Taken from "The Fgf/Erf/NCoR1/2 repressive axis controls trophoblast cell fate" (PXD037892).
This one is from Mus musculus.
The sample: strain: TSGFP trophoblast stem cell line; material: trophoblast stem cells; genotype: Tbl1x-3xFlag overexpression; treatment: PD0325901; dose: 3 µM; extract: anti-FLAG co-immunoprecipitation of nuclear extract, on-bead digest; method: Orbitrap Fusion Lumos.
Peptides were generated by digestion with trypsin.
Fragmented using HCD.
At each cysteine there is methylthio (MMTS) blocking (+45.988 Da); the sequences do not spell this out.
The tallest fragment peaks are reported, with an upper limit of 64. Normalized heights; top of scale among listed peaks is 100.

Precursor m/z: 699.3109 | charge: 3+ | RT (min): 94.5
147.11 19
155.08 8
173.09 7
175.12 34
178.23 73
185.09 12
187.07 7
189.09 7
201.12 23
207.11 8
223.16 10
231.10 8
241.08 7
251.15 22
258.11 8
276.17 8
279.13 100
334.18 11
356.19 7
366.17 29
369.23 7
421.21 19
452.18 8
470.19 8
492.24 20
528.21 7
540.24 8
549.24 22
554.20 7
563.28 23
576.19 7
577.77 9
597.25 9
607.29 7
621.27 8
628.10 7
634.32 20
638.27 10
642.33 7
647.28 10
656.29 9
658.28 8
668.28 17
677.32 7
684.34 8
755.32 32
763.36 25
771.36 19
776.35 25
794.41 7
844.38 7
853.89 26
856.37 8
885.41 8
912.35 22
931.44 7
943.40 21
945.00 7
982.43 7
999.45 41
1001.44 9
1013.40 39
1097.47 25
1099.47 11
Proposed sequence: HIYDELGGNPGSTSAATCTR
Assignment confidence: high, 99%
Mass error: +0.5 ppm; Explained intensity: 29%; Bond coverage: 12 of 19; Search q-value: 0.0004; Protein match: AT-rich interactive domain-containing protein 5B (Arid5b, Q8BM75); Taxon: Mus musculus; Measured neutral mass: 2094.911 Da; Residues the ladder does not order: H1-I2, Y3-E5, P10-G11, A16-C18
Matched peaks: y(1) 175.12, a(2) 223.16, b(2) 251.15, y(2) 276.17, b(10)-NH3++ 540.24, y(11)++ 549.24, y(5) 597.25, b(5) 658.28, y(6) 668.28, y(7) 755.32, b(6) 771.36, y(8) 856.37, b(8) 885.41, y(9) 943.40, b(9)-NH3 982.43, b(9) 999.45, y(11) 1097.47